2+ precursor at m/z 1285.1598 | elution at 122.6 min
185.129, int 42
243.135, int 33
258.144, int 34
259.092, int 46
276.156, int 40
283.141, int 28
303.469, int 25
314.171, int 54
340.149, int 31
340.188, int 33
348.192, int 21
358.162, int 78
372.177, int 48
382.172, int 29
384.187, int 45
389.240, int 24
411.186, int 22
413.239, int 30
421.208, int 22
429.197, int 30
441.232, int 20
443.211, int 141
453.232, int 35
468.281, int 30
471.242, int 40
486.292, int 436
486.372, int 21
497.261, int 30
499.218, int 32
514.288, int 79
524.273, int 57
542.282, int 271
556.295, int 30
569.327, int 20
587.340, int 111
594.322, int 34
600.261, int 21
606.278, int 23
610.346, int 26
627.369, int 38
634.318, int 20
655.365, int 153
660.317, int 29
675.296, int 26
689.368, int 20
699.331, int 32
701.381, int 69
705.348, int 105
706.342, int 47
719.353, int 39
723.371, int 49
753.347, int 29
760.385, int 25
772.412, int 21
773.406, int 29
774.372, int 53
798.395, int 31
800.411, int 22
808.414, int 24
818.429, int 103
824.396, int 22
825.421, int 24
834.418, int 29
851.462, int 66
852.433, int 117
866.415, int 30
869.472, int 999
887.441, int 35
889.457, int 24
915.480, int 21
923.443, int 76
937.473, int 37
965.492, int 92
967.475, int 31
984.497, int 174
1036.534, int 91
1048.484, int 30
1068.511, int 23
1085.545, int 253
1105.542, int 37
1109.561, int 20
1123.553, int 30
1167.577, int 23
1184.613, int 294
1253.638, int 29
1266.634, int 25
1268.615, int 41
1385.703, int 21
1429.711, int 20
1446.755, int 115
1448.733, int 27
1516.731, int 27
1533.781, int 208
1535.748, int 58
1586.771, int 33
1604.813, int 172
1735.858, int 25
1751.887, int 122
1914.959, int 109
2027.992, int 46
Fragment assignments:
185.13 b2+
243.14 LE internal
258.14 y2-H2O+
259.09 EE internal
276.16 y2+
283.14 PAN internal
314.17 b3+
340.15 EEV-H2O internal
340.19 PLE internal
358.16 EEV internal
372.18 LEE internal
384.19 PANT internal
389.24 y3+
421.21 ASYV internal
441.23 TPLE internal
443.21 b4+
468.28 y4-H2O+
471.24 LEEV internal
486.29 y4+
514.29 a5+
524.27 b5-H2O+
542.28 b5+
569.33 y5-H2O+
587.34 y5+
594.32 PANTPL internal
627.37 a6+
655.37 b6+
701.38 y6+
772.41 y7+
800.41 b7-H2O+
818.43 b7+
851.46 y8-H2O+
869.47 y8+
965.49 b8+
967.48 y9-NH3+
984.50 y9+
1036.53 b9+
1068.51 y10-NH3+
1085.55 y10+
1105.54 b10-H2O+
1123.55 b10+
1167.58 y11-NH3+
1184.61 y11+
1268.62 b11-H2O+
1385.70 b12+
1429.71 y13-NH3+
1446.76 y13+
1533.78 y14+
1604.81 y15+
1751.89 y16+
1914.96 y17+
Putative IDs:
1. ALEEVIYFASYVVTDPANTPLEK: very strong, 99%
Molecular formula: C119H181N25O38
Backbone bonds with an ion: 19 of 22
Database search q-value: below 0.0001
Protein match: DNA-directed RNA polymerase subunit beta' (rpoC, A0ABM5M3F4)
Residues: 124-146
Taxon: Bacillus atrophaeus
Measured neutral mass: 2568.305 Da
Order not shown by the fragments: A1-L2, Y11-V12, E22-K23

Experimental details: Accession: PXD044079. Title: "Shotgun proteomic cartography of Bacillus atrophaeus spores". Taxon: Bacillus atrophaeus ATCC 9372. Experimental condition: strain: ATCC 9372; material: spores; extract: SDS-PAGE single band, trypsin digest. Proteins were subjected to digestion with trypsin. Acquired on Q Exactive HF.